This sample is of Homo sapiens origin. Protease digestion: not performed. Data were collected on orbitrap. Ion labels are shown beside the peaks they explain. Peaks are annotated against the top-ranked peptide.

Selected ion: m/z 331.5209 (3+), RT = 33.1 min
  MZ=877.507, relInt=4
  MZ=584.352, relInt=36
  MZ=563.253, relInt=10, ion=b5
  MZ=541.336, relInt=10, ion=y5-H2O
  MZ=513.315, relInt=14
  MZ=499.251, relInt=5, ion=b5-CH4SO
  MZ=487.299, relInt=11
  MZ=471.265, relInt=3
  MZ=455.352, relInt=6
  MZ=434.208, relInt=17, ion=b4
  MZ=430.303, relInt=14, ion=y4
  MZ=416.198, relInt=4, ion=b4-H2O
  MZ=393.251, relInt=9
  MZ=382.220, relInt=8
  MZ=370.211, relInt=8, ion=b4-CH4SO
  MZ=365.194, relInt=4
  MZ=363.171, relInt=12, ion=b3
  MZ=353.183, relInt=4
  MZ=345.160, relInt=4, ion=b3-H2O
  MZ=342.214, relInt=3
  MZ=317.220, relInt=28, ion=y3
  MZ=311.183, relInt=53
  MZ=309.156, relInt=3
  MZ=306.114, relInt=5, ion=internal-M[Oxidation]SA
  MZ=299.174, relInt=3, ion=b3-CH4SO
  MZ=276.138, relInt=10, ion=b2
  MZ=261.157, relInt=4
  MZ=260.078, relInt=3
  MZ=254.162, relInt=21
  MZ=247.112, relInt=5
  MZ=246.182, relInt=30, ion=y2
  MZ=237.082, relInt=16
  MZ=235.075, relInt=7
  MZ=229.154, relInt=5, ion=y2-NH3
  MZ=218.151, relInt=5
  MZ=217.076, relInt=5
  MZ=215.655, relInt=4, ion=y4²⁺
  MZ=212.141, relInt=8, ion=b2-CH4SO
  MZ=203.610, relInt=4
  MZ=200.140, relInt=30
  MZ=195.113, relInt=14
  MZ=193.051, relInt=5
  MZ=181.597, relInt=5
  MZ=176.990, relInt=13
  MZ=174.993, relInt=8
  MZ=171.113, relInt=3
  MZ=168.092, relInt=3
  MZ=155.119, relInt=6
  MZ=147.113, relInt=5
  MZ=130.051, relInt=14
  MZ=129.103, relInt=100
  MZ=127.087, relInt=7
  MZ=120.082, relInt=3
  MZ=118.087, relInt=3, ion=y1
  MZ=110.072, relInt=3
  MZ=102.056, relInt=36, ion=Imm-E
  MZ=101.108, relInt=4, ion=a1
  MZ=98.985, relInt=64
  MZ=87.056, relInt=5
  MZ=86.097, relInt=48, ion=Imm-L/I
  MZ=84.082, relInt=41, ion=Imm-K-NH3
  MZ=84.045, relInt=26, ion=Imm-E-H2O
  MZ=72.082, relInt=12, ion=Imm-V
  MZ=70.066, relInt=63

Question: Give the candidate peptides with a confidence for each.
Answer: KM[Oxidation]SAELAKV
Confidence: confident, 99%